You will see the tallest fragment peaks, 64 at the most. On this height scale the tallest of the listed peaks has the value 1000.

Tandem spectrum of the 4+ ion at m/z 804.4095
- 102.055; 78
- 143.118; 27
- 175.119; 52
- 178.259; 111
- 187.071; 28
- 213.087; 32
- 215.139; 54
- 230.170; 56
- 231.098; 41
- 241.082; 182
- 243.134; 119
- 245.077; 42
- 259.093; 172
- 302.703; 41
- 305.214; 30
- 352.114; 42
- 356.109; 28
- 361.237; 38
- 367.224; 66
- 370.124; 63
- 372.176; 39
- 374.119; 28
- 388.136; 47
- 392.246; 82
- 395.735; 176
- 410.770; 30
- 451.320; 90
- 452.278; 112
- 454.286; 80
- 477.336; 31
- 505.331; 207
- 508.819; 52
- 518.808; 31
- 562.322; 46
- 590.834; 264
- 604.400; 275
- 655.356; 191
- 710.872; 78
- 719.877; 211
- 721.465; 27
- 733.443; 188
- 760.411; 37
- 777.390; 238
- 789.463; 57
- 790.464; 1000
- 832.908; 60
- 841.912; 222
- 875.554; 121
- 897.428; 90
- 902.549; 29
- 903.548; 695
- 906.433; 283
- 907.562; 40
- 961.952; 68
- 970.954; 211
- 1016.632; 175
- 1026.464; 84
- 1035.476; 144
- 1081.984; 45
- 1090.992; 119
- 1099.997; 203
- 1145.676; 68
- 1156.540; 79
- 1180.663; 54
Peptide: [TMTpro]-SIVEGIIEEEEEDEEGSESVNK[TMTpro]R
ID confidence: firm, 99%
Other contenders: none
Calculated mass: 3213.6022 Da; Mass error: +2.1 ppm; Share of listed intensity explained: 87%; Bonds covered: 21 of 22; From protein: Protein phosphatase methylesterase 1 (Ppme1, Q8BVQ5); Position in protein: 249-271; Organism: Mus musculus; Observed mass: 3213.609 Da; Residues whose order the peaks leave open: N21-K22
Ion assignments: y1 (175.119), y3 (721.465), y3++ (361.237), y4++ (410.770), y5 (907.562), y5++ (454.286), y6++ (518.808), y7++ (562.322), y8 (1180.663), y8++ (590.834), y9++ (655.356), y10++ (719.877), y11++ (777.390), y12++ (841.912), y13++ (906.433), y14++ (970.954), y15++ (1035.476), y16++ (1099.997), y17++ (1156.540), b1 (392.246), b2 (505.331), b3 (604.400), b4 (733.443), b5 (790.464), b6 (903.548), b7 (1016.632), b8 (1145.676), y10-H2O++ (710.872), y12-H2O++ (832.908), y13-H2O++ (897.428), y14-H2O++ (961.952), y15-H2O++ (1026.464), y16-H2O++ (1090.992), a2 (477.336), a6 (875.554), EG internal (187.071), IE-CO internal (215.139), EE-CO internal (231.098), EE-H2O internal (241.082), IE internal (243.134), ED internal (245.077), EE internal (259.093), EED-H2O internal (356.109), EEE-H2O internal (370.124), IEE internal (372.176), EED internal (374.119), EEE internal (388.136), immonium E (102.055), cleaved tag (305.214)

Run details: This one is from Mus musculus. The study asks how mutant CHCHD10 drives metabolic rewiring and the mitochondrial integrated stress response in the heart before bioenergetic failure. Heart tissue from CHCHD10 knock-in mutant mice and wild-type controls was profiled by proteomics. Recorded for this sample: material: heart. Cleaved with trypsin. Instrument = Orbitrap Fusion Lumos; fragmentation = HCD.